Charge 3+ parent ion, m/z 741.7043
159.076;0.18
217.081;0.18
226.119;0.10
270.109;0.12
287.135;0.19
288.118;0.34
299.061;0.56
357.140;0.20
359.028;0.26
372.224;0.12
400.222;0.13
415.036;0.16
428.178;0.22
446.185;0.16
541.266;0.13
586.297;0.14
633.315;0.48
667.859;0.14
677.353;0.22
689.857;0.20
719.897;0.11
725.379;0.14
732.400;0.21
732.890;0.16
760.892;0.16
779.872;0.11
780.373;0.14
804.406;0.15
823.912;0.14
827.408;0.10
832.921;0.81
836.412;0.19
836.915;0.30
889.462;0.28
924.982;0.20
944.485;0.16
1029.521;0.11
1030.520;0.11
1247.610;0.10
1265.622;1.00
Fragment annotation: 159.076 = b2 | 217.081 = internal SE | 270.109 = internal ASE-18 | 287.135 = internal GSAA | 288.118 = internal ASE | 357.140 = b4-18 | 428.178 = b5-18 | 446.185 = b5 | 541.266 = y10(2+) | 586.297 = y5 | 633.315 = y12(2+) | 689.857 = y13(2+) | 725.379 = y14(2+) | 760.892 = y15(2+) | 804.406 = y16(2+) | 823.912 = y17-18(2+) | 832.921 = y17(2+) | 889.462 = y18(2+) | 924.982 = y19(2+) | 944.485 = y9 | 1247.610 = y12-18 | 1265.622 = y12
Peptide candidates:
#1 SASEALGSAALPSHSSAISQHSK | good
Mods: none | Molecular formula: C92H151N29O35 | Theoretical neutral mass: 2222.0927 Da | Explained intensity: 64% | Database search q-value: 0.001 | Protein match: Alpha-ketoglutarate dehydrogenase component 4 (Kgd4, Q9CQX8) | Organism: Mus musculus | Neutral mass: 2222.091 Da | Order not fixed by the main ion series: S1-A2, S3-E4, P12-S13, S15-I18, S19-K23

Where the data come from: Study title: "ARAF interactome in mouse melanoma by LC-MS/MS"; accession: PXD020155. organism=Mus musculus. Sample details: strain: NRAS-mutated mouse melanoma cells; material: cultured melanoma cells; medium: HAM F-12 with 10% fetal bovine serum; extract: anti-ARAF immunoprecipitation, on-bead tryptic digest. Digest: trypsin. The spectra come from Q Exactive HF-X, and fragmentation was by HCD.